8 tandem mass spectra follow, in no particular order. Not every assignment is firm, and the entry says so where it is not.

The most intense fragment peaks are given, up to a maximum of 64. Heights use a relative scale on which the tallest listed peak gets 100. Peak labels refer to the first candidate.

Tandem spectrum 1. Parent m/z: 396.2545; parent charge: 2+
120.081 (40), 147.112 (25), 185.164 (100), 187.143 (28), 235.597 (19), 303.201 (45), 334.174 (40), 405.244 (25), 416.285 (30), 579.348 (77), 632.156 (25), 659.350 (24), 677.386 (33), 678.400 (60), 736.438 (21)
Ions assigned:
a2+ 185.16
y5+ 579.35
y3+ 303.20
int(YIG) 334.17
y4+ 416.29
y1+ 147.11
Peptide candidates:
1. LVYIGVK [0.98]

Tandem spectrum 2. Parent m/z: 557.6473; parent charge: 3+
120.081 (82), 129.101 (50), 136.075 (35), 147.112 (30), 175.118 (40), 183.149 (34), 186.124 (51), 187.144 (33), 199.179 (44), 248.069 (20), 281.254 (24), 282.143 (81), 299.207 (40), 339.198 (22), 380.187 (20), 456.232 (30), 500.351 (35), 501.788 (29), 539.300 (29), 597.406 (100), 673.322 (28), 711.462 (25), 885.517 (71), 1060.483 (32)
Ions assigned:
y5+ 597.41
y8+ 885.52
y1+ 175.12
y5++ 299.21
y4+ 500.35
b6+ 673.32
y6+ 711.46
Peptide candidates:
1. VSC[Carbamidomethyl]VNLLSSNPIIVR [0.90]

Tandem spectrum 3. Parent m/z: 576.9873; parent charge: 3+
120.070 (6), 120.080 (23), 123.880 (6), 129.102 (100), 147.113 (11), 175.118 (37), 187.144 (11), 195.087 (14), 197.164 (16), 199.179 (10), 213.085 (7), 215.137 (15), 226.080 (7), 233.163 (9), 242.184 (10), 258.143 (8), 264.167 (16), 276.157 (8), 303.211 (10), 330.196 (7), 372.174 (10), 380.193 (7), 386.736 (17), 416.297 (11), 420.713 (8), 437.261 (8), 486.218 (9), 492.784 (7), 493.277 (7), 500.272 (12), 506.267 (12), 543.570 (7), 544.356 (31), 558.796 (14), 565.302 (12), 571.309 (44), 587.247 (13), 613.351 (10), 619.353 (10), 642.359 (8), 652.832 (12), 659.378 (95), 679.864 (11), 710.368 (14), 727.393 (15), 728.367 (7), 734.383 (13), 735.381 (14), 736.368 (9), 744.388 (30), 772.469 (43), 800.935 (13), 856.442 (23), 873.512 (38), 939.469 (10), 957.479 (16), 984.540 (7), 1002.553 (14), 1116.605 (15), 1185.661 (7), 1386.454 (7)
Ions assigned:
y5+ 659.38
precursor-NH3+++ 571.31
y6+ 772.47
y7+ 873.51
y1+ 175.12
y4+ 544.36
y12++ 744.39
b7+ 856.44
y6++ 386.74
y4-NH3++ 264.17
b8+ 957.48
y9+ 1116.61
int(TI) 215.14
b6+ 727.39
y8+ 1002.55
b6-NH3+ 710.37
y9++ 558.80
y12-H2O++ 735.38
y13++ 800.94
b4+ 500.27
int(TI-CO) 187.14
y11++ 679.86
y3+ 416.30
y2+ 303.21
int(IEE) 372.17
b2+ 242.18
b5+ 613.35
b8-H2O+ 939.47
int(EELN) 486.22
y5-NH3+ 642.36
y7++ 437.26
y8-H2O+ 984.54
y5++ 330.20
y8-NH3++ 493.28
y8-H2O++ 492.78
Peptide candidates:
1. KIEELNETIDQLKR [0.99]

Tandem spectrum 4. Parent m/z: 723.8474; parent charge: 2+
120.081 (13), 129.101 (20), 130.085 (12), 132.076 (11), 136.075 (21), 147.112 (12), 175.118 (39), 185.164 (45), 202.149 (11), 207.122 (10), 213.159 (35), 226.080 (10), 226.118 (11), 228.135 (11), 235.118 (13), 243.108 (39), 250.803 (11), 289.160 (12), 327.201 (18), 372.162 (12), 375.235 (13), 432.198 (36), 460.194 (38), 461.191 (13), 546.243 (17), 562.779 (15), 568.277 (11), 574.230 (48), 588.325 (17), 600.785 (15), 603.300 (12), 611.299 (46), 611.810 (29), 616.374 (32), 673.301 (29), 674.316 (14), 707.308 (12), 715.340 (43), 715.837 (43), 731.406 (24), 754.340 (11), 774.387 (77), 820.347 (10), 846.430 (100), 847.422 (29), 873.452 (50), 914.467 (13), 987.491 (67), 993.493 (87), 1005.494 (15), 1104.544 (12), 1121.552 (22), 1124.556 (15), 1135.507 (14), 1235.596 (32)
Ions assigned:
y6+ 774.39
y8+ 987.49
y7+ 873.45
b5+ 574.23
y10++ 611.30
precursor-NH3++ M+1 715.84
precursor-NH3++ 715.34
y1+ 175.12
b4+ 460.19
a4+ 432.20
b6+ 673.30
y4+ 588.33
y9+ 1124.56
y9++ 562.78
y2+ 289.16
b2+ 226.08
Peptide candidates:
1. [Gln->pyro-Glu]-QNPHNVGEWLNR [0.99]

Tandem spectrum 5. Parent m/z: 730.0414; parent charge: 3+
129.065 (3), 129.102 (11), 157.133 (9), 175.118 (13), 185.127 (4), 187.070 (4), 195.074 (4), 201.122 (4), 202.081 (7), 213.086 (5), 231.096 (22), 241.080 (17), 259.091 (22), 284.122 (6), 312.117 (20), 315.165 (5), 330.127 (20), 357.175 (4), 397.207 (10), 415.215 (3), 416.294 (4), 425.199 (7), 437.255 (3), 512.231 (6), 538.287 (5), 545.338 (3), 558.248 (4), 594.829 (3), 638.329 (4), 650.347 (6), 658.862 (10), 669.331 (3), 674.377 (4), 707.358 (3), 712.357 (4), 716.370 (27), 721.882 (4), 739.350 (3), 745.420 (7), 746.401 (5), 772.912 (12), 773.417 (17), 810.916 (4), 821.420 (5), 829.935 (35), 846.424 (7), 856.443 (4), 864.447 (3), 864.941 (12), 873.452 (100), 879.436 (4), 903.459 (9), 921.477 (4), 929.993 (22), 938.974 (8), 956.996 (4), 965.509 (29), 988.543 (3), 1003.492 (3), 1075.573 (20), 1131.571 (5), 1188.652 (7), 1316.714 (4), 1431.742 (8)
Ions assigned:
y15++ 873.45
y14++ 829.94
y17++ 965.51
y12++ 716.37
a2+ 231.10
b2+ 259.09
y16++ 929.99
b3-H2O+ 312.12
b3+ 330.13
y9+ 1075.57
y13++ M+1 773.42
b2-H2O+ 241.08
y1+ 175.12
y13++ 772.91
y15-NH3++ 864.94
y11++ 658.86
int(AL-CO) 157.13
y12+ 1431.74
y6+ 745.42
int(SN) 202.08
b4-H2O+ 425.20
y10+ 1188.65
y11-NH3++ 650.35
b5-H2O+ 512.23
y9++ 538.29
y14-NH3++ 821.42
int(LSN) 315.17
y5+ 674.38
y16-NH3++ 921.48
int(AL) 185.13
y11+ 1316.71
y3+ 416.29
y17-NH3++ 957.00
int(LS) 201.12
int(IDQ) 357.18
y15-H2O++ 864.45
y10++ 594.83
y8+ 988.54
b7-H2O+ 739.35
y4+ 545.34
y12-H2O++ 707.36
y7++ 437.26
Peptide candidates:
1. EEALSNIDQISDKAEELKR [0.99]

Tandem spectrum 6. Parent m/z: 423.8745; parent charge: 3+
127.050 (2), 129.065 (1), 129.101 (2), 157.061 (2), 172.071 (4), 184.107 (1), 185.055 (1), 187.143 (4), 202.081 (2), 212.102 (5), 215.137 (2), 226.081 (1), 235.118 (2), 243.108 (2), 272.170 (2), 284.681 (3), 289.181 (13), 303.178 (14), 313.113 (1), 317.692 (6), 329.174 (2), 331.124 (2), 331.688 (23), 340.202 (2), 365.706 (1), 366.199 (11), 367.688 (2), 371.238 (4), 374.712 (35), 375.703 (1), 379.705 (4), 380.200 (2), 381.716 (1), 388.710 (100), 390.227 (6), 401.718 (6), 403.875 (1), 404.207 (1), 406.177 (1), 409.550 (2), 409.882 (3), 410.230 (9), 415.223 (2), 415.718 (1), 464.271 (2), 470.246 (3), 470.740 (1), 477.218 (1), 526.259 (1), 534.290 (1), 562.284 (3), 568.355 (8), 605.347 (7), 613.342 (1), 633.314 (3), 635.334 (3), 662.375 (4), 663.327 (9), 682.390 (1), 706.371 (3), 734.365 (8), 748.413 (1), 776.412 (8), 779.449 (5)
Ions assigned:
y5+ 568.36
y7++ 390.23
y7+ 779.45
y8++ 470.25
y5++ 284.68
y2+ 272.17
b2+ 202.08
b3+ 331.12
b2-NH3+ 185.06
y7-NH3++ 381.72
b3-H2O+ 313.11
y6+ 682.39
Peptide candidates:
1. SNEC[Carbamidomethyl]PNPAKPR [0.90]

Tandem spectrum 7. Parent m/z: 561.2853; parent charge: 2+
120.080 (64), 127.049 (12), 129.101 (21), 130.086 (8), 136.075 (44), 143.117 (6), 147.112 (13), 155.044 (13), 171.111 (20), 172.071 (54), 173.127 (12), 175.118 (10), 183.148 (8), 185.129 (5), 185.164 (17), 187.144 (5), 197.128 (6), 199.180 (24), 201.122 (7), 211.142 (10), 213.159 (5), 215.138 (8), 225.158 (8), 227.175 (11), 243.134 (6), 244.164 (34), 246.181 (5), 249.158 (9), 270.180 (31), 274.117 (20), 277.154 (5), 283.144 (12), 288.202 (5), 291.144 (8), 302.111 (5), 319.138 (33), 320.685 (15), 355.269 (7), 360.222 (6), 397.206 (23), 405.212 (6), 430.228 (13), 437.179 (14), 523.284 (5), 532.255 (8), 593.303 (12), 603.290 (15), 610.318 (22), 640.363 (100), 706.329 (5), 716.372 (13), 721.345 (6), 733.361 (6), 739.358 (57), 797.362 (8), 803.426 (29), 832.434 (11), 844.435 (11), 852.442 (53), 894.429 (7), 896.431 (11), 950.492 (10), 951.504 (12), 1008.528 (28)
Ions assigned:
y6+ 640.36
imm. F 120.08
b2+ 172.07
imm. Y 136.08
y2+ 244.16
b3+ 319.14
y7+ 803.43
int(PIGE) 397.21
y1-H2O+ 129.10
int(IG) 171.11
y6++ 320.69
y4+ 430.23
y1+ 147.11
b2-NH3+ 155.04
y8+ M+1 951.50
y8+ 950.49
int(PI) 211.14
a3+ 291.14
int(PI-CO) 183.15
y1-NH3+ 130.09
int(IG-CO) 143.12
b3-NH3+ 302.11
Peptide candidates:
1. GNFYPIGEPK [0.99]

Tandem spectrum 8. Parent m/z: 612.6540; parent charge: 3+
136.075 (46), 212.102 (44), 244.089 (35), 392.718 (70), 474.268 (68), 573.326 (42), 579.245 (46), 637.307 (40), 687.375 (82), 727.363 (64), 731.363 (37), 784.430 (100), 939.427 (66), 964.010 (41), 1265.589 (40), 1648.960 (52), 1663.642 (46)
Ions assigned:
y7+ 784.43
y6+ 687.38
y7++ 392.72
y4+ 474.27
b8+ 939.43
b6+ 727.36
int(PN) 212.10
y5+ 573.33
Peptide candidates:
1. VVIHMM[Oxidation]PDLPNVGLER [0.50]
2. VVIHM[Oxidation]MPDLPNVGLER [0.35]

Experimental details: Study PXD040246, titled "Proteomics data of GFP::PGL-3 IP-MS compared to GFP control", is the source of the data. Sample from Caenorhabditis elegans. Conditions of this sample: material: embryos; treatment: heat stress (26 °C); extract: GFP-Trap immunoprecipitation. Protein digestion was performed with trypsin. Measured on Orbitrap Exploris 480 (HCD).